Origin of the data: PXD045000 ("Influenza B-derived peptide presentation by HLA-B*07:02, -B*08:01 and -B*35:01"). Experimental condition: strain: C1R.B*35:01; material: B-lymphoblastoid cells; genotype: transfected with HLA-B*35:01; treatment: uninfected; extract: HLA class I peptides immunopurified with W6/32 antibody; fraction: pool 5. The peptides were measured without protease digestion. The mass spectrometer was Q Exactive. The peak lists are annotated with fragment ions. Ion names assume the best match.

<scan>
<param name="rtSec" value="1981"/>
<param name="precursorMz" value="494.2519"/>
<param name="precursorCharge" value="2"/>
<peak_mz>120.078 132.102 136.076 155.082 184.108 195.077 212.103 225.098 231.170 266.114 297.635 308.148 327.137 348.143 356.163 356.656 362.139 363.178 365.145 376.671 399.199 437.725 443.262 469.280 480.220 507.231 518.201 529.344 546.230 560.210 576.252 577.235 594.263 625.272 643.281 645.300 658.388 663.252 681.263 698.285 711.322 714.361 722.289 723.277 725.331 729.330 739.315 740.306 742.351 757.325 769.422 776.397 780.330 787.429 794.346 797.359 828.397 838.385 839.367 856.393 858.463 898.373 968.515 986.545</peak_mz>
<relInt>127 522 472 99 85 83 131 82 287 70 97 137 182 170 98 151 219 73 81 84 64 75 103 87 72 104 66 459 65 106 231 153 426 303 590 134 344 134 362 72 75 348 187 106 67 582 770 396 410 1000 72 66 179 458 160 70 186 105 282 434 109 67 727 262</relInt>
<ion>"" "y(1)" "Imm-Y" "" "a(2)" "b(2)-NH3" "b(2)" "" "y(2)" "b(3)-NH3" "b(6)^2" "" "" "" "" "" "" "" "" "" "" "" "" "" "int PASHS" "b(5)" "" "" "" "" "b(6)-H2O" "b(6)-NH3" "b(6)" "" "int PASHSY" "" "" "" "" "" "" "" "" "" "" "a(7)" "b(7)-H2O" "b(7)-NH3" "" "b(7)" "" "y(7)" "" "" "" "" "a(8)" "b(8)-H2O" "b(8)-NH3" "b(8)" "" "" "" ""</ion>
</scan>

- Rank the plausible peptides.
  NPASHSYVL
Confidence: 0.99
Competing matches: nothing close

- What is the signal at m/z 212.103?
  m/z 212.103 is b(2): the first 2 residues (NP), charge 1+.

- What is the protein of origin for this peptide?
  Bifunctional methylenetetrahydrofolate dehydrogenase/cyclohydrolase, mitochondrial (MTHFD2, P13995), residues 78 to 86.